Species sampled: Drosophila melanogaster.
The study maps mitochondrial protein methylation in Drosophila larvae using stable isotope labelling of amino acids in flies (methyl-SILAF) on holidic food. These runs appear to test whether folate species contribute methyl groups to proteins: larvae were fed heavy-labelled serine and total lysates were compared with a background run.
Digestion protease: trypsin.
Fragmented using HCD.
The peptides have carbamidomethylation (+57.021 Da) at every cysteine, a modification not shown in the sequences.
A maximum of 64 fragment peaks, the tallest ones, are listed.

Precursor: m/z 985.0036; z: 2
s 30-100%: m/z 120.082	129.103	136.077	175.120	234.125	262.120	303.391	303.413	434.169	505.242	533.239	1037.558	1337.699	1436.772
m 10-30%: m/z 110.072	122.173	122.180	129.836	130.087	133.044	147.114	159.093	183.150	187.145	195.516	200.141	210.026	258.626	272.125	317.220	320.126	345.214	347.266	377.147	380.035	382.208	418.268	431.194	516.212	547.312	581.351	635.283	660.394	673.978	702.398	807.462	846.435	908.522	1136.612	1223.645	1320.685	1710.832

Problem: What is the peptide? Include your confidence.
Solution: {"NFDGVVNSVETFLETGIK": "secure, 99%"}

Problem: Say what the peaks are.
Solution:
| m/z | ion |
|---|---|
| 147.114 | y1 |
| 317.220 | y3 |
| 418.268 | y4 |
| 547.312 | y5 |
| 660.394 | y6 |
| 807.462 | y7 |
| 908.522 | y8 |
| 1037.558 | y9 |
| 1337.699 | y12 |
| 1436.772 | y13 |
| 262.120 | b2 |
| 377.147 | b3 |
| 434.169 | b4 |
| 533.239 | b5 |
| 129.103 | y1-H2O |
| 130.087 | y1-NH3 |
| 1320.685 | y12-NH3 |
| 516.212 | b5-NH3 |
| 234.125 | a2 |
| 505.242 | a5 |
| 272.125 | int. DGV |
| 320.126 | int. FDG |
| 120.082 | Imm-F |

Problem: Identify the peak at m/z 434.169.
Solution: The ion at m/z 434.169 is b4, corresponding to the first 4 residues (NFDG), charge 1+.

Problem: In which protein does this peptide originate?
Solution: AT14148p (Sccpdh1, Q9VN86), residues 159 to 176.

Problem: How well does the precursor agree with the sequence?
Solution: The theoretical m/z is 984.9993, which gives an error of +4.4 ppm.

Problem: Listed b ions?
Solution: b2, b3, b4 and b5.